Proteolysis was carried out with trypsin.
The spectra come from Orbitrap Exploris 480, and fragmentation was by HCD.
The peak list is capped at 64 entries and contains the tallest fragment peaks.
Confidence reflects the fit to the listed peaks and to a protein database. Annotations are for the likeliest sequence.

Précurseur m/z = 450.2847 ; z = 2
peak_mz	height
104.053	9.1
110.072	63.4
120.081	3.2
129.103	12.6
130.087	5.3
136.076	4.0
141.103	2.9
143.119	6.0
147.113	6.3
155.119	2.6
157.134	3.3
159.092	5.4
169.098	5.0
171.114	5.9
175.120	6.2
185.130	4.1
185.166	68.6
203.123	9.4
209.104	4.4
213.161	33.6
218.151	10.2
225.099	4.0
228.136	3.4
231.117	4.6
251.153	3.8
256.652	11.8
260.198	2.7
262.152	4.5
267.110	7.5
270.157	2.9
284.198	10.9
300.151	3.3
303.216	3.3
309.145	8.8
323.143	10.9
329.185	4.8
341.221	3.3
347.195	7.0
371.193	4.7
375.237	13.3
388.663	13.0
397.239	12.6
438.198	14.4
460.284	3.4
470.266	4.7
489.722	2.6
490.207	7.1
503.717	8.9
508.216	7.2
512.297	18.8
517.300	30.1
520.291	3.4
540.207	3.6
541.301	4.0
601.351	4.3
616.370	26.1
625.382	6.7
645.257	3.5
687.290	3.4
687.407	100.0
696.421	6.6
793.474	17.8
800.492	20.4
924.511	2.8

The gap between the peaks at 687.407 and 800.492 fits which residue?
Subtraction gives 113.085, which matches the residue mass of leucine or isoleucine (L/I) (113.084).

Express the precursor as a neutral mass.
From (m/z − 1.00728) × 2 we get 898.555 Da.

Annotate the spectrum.
147.113 (y1 +K) | 218.151 (y2 +A) | 347.195 (y3 +E) | 517.300 (y5 +GL) | 616.370 (y6 +V) | 687.407 (y7 +A) | 800.492 (y8 +L) | 213.161 (b2 +VL) | 284.198 (b3 +A) | 129.103 (y1-H2O) | 130.087 (y1-NH3) | 329.185 (y3-H2O) | 185.166 (a2) | 143.119 (AV-CO internal) | 157.134 (LA-CO internal) | 171.114 (AV internal) | 185.130 (LA internal) | 228.136 (AVG internal) | 341.221 (LAVG internal) | 371.193 (GLEA internal)

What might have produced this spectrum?
1. VLAVGLEAK	confident, 99%
Probable second peptide in the scan: HEGPSHMVMPAIHLSR, charge 4, m/z 450.48; its peaks: 175.120 (y1) | 262.152 (y2) | 267.110 (b2) | 375.237 (y3) | 508.216 (b5) | 512.297 (y4) | 625.382 (y5) | 696.421 (y6) | 793.474 (y7) | 924.511 (y8)